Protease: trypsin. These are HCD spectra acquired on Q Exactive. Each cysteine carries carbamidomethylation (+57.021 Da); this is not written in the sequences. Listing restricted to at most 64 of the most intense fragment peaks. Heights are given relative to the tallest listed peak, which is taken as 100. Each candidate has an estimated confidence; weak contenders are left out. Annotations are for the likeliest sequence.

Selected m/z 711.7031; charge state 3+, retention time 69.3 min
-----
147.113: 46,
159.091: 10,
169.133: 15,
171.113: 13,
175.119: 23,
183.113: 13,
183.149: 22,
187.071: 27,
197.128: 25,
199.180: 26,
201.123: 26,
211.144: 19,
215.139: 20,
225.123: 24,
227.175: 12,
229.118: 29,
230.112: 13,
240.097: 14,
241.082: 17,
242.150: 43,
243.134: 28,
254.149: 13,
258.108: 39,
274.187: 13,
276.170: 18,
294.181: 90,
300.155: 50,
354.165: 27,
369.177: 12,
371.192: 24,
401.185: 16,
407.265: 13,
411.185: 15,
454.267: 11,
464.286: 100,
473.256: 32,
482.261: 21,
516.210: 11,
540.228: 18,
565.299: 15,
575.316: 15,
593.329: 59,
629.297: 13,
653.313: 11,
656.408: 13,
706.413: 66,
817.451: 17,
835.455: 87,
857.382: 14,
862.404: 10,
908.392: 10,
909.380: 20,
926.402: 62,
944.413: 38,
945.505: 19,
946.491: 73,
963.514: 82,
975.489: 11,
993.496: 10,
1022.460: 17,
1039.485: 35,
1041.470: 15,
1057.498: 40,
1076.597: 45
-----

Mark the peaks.
y1 at 147.113; PV-CO internal at 169.133; GL internal at 171.113; EG internal at 187.071; PV internal at 197.128; II-CO internal at 199.180; a2 at 201.123; EL-CO internal at 215.139; EL-H2O internal at 225.123; II internal at 227.175; b2 at 229.118; QE-CO internal at 230.112; QE-H2O internal at 240.097; IQ internal at 242.150; EL internal at 243.134; GPV internal at 254.149; QE internal at 258.108; y2-H2O at 276.170; y2 at 294.181; LEG internal at 300.155; DGPV internal at 369.177; IQE internal at 371.192; GPVM(+15.99) internal at 401.185; y3 at 407.265; a5 at 454.267; y4 at 464.286; y8-H2O++ at 473.256; b5 at 482.261; b6-CH4SO at 565.299; y5-H2O at 575.316; y5 at 593.329; b6 at 629.297; y6 at 706.413; y7-H2O at 817.451; y7 at 835.455; b9 at 857.382; b10-H2O at 926.402; b10 at 944.413; y8-H2O at 945.505; y8-NH3 at 946.491; y8 at 963.514; b11-CH4SO at 993.496; b11-H2O at 1039.485; b11 at 1057.498; y9 at 1076.597

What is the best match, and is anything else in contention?
LDGPVM(+15.99)GNGSIIQELEGLFK
Certainty: 99%

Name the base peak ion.
mz=464.286; ion=y4; description=the last 4 residues (GLFK), charge 1+